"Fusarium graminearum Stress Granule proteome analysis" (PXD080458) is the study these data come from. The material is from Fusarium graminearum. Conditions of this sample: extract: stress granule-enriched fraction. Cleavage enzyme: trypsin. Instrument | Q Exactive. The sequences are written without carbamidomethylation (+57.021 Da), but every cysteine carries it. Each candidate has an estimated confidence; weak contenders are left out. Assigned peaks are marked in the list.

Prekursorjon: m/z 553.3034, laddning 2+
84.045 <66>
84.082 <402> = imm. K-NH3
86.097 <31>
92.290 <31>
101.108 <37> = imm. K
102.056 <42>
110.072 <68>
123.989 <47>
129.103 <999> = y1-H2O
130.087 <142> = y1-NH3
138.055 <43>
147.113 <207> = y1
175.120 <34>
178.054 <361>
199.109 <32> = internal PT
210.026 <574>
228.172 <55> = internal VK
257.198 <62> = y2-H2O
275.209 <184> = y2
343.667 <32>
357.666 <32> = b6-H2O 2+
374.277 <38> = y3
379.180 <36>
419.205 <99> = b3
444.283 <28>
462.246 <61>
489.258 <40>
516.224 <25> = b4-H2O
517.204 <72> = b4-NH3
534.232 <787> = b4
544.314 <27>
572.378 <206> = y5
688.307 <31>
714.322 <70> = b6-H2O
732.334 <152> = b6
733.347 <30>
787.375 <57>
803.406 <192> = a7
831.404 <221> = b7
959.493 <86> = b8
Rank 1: RFDDPTVKK
Match confidence: 99%
Modifications: none
Mass error: -0.5 ppm
Explained intensity: 71%
Bonds covered: 5 of 8
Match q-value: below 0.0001